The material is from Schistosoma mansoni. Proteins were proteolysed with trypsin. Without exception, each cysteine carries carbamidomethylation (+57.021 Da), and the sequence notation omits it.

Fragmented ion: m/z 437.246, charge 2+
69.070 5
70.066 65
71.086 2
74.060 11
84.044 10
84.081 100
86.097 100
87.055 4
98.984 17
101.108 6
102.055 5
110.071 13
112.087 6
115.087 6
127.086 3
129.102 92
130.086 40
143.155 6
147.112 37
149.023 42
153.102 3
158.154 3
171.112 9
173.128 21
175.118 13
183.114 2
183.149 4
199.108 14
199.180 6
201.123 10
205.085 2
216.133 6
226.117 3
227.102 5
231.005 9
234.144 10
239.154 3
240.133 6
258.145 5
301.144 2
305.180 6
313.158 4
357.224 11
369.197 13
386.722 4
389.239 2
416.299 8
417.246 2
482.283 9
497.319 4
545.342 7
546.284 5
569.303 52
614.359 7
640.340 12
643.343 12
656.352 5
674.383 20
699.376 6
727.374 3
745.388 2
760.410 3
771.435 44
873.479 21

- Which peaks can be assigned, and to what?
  {"70.07": "Imm-P", "84.08": "Imm-K-NH3", "86.10": "Imm-L/I", "101.11": "Imm-K", "112.09": "Imm-R-NH3", "129.10": "y1-H2O", "130.09": "y1-NH3", "147.11": "y1", "173.13": "a2", "183.11": "b2-H2O", "201.12": "b2", "216.13": "y2-H2O", "234.14": "y2", "305.18": "y3", "357.22": "b3", "569.30": "b5", "640.34": "b6", "699.38": "a7", "727.37": "b7", "873.48": "parent"}

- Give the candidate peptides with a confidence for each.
  - SLRPDASK (prob. 90%)